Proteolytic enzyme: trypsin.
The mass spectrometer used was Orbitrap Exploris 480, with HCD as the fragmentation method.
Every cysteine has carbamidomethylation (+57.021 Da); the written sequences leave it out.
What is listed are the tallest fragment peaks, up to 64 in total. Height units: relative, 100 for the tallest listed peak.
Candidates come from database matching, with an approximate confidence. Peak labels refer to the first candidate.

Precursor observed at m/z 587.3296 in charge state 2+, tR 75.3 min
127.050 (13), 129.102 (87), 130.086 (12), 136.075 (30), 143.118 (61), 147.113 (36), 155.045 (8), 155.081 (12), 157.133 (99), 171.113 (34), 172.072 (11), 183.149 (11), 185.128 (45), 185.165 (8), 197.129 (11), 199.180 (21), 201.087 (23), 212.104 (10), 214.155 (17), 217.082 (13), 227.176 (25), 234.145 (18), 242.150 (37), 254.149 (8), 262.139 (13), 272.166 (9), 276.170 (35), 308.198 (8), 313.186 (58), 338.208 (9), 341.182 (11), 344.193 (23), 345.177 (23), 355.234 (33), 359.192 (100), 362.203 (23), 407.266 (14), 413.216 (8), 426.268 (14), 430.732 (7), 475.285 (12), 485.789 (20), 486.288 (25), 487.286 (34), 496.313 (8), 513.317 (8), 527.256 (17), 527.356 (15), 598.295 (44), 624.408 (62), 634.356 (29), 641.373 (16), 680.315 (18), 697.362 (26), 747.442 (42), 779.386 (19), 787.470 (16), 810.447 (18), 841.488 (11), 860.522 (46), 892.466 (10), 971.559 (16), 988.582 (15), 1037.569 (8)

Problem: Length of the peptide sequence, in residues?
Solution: It has 11 residues.

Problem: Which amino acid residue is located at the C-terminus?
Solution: That is lysine (K).

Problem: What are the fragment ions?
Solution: {"y1 +K": 147.113, "y5": 527.356, "y6 +P": 624.408, "y7 +Y": 787.470, "b2 +GL": 171.113, "y1-H2O": 129.102, "y1-NH3": 130.086, "b3-H2O": 254.149, "a2": 143.118, "immonium Y": 136.075}

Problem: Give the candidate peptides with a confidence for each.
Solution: GLTDYPPLVAK, probability 99%

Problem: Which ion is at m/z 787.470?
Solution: m/z 787.470 = y7; the last 7 residues (YPPLVAK), charge 1+.

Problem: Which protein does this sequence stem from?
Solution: N-ethylmaleimide reductase, FMN-linked (nemA, Q1LCA4), residues 361 to 371.

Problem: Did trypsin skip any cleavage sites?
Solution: None.

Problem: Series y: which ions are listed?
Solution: y1, y5, y6 and y7.